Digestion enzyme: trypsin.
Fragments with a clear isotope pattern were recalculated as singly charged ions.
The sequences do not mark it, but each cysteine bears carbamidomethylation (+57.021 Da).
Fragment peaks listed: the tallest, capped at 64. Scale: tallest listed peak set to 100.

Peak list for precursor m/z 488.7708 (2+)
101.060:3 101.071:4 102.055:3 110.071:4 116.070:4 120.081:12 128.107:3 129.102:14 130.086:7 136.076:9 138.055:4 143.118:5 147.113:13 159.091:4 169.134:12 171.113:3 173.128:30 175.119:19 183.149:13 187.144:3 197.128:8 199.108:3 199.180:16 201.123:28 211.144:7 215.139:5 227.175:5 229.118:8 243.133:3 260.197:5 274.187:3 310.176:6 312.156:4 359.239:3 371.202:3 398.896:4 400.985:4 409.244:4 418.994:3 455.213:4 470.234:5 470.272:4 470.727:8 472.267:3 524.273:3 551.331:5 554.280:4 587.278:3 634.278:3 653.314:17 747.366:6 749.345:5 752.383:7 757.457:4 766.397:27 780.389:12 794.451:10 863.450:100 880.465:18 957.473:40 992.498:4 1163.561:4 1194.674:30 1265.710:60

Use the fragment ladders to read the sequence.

For the precursor at m/z 488.7708 in charge state 2+, the neutral mass is 975.527 Da.

y series, reading in from the C-terminus, initial value water plus a proton (19.018):
y1 147.113: +128.095 = K
y2 260.197: +113.084 = L/I
y 653.314: +393.117 = a gap that this step does not resolve
y 766.397: +113.083 = L/I
y 863.450: +97.053 = P
Delta (MH+ - last y): 113.08 = L/I

Starting from a proton (1.007), the b series reads from the N-terminus:
b2 211.144: +210.137 = a gap that could be L/I + P
b 554.280: +343.136 = a gap that this step does not resolve
MH+ less water exceeds the last b ion by 404.24, corresponding to a gap that this step does not resolve

Between the cleavages of b 554.280 and y 653.314, by the precursor mass: 230.05 = possibly D + D
Between the cleavages of b 554.280 and y 260.197, by the precursor mass: 163.06 = Y

Partial sequence: LPL[230.05 Da]YLK. I and L are not distinguished.

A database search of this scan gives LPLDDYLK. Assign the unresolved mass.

230.05: DD, 230.054 by calculation
Its calculated mass is 975.528 Da, and the precursor gives 975.527.

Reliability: firm
Peak assignments:
- 129.102: y1-18
- 130.086: y1-17
- 136.076: Imm-Y
- 147.113: y1
- 183.149: a2
- 211.144: b2
- 260.197: y2
- 554.280: b5
- 653.314: y5
- 766.397: y6
- 863.450: y7